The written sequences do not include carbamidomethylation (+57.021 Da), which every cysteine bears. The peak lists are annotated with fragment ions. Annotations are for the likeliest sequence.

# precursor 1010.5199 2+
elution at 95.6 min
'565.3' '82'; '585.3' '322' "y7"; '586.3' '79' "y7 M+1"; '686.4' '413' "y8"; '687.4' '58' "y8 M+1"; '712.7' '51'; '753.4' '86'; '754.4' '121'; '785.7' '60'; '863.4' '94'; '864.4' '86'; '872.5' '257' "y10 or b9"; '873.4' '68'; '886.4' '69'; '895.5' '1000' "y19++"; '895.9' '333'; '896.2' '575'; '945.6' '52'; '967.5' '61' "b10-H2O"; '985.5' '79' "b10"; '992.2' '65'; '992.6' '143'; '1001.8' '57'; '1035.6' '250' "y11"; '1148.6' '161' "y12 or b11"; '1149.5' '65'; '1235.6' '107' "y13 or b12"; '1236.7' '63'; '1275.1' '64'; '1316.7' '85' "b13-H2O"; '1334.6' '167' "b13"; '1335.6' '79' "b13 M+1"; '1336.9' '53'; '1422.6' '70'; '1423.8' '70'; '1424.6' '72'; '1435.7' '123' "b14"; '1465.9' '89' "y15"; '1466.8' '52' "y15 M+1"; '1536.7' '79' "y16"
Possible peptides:
* MVPGVAETSIYSVTPLGGGGK - almost certain
PTMs: none
Elemental formula: C89H146N22O29S
Error: -4.7 ppm
Bonds covered: 6 of 20
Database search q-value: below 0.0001
From protein: Coenzyme Q-binding protein COQ10 START domain-containing protein (AB1Y20_015228, A0AB34JWG1)
Residues: 87-107
Residues whose order the peaks leave open: M1-V2, P3-V5, E7-I10, Y11-V13, P15-K21

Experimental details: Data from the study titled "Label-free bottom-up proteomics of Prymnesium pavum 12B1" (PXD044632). Organism: Prymnesium parvum. Recorded for this sample: strain: 12B1; material: lyophilized cell pellet; extract: tryptic peptides (urea/SDS lysate). Digest: trypsin. Spectra from Orbitrap Fusion, fragmentation method CID. Expect fragment mass errors of up to 0.5 m/z.